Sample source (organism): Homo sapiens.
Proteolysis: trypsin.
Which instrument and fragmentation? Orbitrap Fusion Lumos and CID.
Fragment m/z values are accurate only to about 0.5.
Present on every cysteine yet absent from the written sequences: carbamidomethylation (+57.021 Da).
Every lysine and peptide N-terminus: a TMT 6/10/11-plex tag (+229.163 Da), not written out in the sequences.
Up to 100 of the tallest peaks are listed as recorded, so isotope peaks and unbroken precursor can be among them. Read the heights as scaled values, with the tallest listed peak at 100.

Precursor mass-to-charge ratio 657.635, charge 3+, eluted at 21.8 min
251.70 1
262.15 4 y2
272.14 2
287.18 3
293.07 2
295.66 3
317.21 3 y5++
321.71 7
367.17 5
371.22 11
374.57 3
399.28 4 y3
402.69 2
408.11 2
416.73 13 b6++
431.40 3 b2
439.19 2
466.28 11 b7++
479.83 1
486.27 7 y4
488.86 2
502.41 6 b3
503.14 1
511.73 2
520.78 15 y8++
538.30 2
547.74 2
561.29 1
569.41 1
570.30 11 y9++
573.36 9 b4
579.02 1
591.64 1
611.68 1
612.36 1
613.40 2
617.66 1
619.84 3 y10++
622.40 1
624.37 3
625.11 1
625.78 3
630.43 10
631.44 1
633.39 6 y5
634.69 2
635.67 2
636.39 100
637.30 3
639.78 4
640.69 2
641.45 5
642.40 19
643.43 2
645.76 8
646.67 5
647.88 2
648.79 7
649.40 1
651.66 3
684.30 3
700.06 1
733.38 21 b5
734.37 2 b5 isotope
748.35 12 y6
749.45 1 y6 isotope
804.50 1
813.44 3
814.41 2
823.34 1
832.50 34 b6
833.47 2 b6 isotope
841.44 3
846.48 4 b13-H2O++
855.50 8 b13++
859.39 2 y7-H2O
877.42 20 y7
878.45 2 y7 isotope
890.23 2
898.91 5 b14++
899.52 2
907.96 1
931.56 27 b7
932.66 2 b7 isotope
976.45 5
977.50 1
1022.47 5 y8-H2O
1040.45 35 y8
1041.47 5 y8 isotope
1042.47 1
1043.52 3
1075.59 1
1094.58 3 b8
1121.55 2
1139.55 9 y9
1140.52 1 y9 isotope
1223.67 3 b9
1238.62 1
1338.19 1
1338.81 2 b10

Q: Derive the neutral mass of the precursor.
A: 1969.883 Da, which is the difference m/z − 1.00728 multiplied by 3.

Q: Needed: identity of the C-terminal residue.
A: R, that is, arginine.

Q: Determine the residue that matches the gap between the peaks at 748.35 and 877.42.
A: gap=129.07; residue=glutamate (E); residue mass=129.04

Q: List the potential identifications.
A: {"NSAACVVYEDM(+15.99)SHSR": "99%"}

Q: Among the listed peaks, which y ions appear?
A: y2, y3, y4, y5, y6, y7, y8, y9 and y10.